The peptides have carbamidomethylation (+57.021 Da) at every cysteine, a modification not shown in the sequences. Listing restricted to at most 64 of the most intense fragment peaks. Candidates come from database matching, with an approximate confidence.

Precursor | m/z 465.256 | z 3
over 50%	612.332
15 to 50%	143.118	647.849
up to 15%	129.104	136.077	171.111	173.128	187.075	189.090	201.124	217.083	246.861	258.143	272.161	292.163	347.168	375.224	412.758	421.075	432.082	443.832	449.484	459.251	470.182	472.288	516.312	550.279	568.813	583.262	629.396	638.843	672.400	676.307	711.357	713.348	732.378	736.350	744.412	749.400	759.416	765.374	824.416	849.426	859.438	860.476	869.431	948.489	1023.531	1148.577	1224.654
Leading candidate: VASIYKDELVEK (0.99)
Modified residues: none
Calculated monoisotopic mass: 1392.7500 Da
Share of listed intensity explained: 69%
Bond coverage: 7 of 11
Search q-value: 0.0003
Source protein: Vicilin-like seed storage protein (CEY00_Acc30186, A0A2R6PFB1)
Neutral mass: 1392.746 Da
Order taken from the database: D7-L9, V10-K12
Marked peaks: 136.08 = imm(Y), 143.12 = a2, 171.11 = b2, 173.13 = internal SI-CO, 201.12 = internal SI, 258.14 = b3, 272.16 = internal ASI, 292.16 = internal YK, 375.22 = y3, 459.25 = p-H2O+++, 568.81 = y9++, 612.33 = y10++, 638.84 = y11-H2O++, 647.85 = y11++, 732.38 = y6, 759.42 = b7-H2O, 860.48 = y7, 1023.53 = y8

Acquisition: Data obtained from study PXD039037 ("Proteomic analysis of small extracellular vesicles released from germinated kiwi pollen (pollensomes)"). Sample from Actinidia chinensis. EVs pelleted by ultracentrifugation (100000 g) from germination medium, lysed in RIPA, S-trap trypsin digestion, RP-HPLC (C18 microflow) on TripleTOF 6600+, data-dependent acquisition (Top 30). Recorded for this sample: material: extracellular vesicles from pollen; treatment: germinated pollen; medium: germination medium (10% sucrose, boric acid, calcium nitrate). Peptides were generated by digestion with trypsin. The measurements were made on TripleTOF 6600.